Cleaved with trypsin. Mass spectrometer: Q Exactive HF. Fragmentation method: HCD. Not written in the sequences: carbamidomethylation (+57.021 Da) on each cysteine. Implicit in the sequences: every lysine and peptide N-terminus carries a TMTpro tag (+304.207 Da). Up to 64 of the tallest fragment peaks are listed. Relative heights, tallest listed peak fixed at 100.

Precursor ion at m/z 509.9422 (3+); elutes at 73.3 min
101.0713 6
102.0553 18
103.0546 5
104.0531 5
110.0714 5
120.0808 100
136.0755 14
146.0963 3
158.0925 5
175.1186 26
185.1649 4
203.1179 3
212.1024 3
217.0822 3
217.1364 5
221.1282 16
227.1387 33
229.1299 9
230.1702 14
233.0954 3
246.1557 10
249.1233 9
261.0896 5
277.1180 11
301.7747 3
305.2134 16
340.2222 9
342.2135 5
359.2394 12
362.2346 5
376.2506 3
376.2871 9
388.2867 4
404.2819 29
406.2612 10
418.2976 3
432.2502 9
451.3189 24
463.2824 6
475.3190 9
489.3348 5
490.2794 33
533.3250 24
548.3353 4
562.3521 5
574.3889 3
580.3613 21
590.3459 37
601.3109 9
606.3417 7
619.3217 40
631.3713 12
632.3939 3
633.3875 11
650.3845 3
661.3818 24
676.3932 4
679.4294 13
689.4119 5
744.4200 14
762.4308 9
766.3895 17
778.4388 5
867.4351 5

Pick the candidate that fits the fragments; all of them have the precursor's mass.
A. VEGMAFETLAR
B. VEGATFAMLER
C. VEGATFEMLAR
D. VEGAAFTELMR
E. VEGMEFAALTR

C, VEGATFEMLAR.

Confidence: 99%
Fragment matches: imm E = 102.06, imm M = 104.05, imm F = 120.08, y1-NH3 = 158.09, y1 = 175.12, internal-TF-CO = 221.13, y2-NH3 = 229.13, internal-EM-CO = 233.10, y2 = 246.16, internal-TF = 249.12, internal-EM = 261.09, internal-FE = 277.12, intact tag = 305.21, y3-NH3 = 342.21, y3 = 359.24, a1 = 376.29, b1 = 404.28, y4 = 490.28, b2 = 533.33, a3 = 562.35, b3 = 590.35, y5-H2O = 601.31, y5 = 619.32, a4 = 633.39, b4 = 661.38, b5-H2O = 744.42, b5 = 762.43, y6 = 766.39, y7 = 867.44